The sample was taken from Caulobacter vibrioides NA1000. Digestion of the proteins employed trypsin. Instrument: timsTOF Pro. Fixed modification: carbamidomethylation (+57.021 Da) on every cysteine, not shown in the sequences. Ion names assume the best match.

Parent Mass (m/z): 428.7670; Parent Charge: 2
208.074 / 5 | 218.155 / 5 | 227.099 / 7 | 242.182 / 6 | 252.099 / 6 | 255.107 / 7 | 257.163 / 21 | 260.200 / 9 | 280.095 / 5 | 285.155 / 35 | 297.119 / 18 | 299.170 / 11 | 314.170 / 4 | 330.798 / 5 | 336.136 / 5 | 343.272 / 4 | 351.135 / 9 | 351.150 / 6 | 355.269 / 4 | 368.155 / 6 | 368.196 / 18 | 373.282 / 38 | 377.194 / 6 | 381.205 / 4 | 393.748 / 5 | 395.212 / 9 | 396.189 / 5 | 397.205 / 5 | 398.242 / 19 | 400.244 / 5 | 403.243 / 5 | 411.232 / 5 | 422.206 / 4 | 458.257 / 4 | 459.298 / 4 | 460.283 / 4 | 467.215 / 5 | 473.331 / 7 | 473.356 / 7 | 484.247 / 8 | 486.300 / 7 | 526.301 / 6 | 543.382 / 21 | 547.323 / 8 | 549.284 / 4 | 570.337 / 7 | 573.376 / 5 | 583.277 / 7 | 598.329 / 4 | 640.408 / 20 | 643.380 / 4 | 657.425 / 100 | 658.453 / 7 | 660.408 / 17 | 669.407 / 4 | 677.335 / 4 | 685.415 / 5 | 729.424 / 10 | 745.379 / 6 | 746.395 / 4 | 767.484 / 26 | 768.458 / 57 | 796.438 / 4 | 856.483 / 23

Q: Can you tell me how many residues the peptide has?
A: Length: 8 residues.

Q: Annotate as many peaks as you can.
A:
  260.200 y2
  373.282 y3
  543.382 y5
  657.425 y6
  484.247 b5
  355.269 y3-H2O
  640.408 y6-NH3
  768.458 y7-NH3
  297.119 b3-NH3
  368.155 b4-NH3
  467.215 b5-NH3
  285.155 NAV internal

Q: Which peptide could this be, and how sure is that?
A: AQNAVLLK - 0.95

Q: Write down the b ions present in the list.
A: b5.

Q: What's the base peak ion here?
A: m/z 657.425, ion y6, the last 6 residues (NAVLLK), charge 1+.

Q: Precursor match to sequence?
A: +1.9 ppm, based on a calculated m/z of 428.7662.

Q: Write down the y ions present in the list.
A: y2, y3, y5 and y6.